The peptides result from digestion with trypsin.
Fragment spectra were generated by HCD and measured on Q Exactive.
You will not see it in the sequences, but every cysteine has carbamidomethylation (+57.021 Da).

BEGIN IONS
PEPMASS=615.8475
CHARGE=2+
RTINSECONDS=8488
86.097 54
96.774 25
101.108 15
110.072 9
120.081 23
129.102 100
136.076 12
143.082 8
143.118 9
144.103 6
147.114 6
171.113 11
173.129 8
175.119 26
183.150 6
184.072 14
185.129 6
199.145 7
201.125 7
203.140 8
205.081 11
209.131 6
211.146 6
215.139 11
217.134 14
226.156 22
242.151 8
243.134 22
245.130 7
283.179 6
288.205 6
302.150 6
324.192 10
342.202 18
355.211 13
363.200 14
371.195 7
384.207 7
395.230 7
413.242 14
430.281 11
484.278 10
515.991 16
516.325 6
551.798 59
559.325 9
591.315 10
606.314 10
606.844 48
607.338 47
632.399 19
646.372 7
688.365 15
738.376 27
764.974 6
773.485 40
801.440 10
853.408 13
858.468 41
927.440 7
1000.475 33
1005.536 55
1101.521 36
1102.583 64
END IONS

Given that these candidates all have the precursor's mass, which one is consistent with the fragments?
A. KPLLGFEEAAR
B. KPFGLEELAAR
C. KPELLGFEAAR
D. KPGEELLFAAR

Best fit: B

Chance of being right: 99%
Ions assigned: immonium L/I at 86.10; a1 at 101.11; immonium F at 120.08; int(AA) at 143.08; int(GL-CO) at 143.12; int(GL) at 171.11; y1 at 175.12; int(LA) at 185.13; b2-NH3 at 209.13; int(LE-CO) at 215.14; int(PF-CO) at 217.13; b2 at 226.16; int(LE) at 243.13; int(PF) at 245.13; int(PFG) at 302.15; b3-H2O at 355.21; y4 at 430.28; y10++ at 551.80; y5 at 559.33; prec-H2O++ at 606.84; prec-NH3++ at 607.34; y6 at 688.37; y7 at 801.44; y8 at 858.47; y9 at 1005.54; y10 at 1102.58